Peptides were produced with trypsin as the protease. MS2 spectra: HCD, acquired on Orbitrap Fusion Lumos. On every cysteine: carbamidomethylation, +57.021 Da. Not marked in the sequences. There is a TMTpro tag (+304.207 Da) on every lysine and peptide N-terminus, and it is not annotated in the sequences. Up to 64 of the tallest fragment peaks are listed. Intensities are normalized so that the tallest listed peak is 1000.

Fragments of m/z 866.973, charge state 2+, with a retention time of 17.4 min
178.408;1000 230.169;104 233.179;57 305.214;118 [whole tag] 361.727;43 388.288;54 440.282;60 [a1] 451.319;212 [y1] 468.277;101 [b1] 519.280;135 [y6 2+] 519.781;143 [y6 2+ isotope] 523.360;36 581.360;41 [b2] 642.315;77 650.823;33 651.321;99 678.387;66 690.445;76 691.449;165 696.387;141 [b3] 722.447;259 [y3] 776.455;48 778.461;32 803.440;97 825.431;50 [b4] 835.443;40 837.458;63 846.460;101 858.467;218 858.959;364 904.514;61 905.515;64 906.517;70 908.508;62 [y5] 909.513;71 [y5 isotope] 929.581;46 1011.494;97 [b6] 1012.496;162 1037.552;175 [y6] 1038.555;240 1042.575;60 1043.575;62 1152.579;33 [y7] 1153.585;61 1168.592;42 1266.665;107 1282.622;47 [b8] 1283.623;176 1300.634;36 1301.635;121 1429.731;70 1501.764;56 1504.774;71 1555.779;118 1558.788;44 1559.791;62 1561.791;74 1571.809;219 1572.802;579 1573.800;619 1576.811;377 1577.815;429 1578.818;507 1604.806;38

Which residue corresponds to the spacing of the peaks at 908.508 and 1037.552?
The gap comes to 129.044. The residue that fits is glutamate (E), residue mass 129.043.

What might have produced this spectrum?
1. YLDEADRDK 99%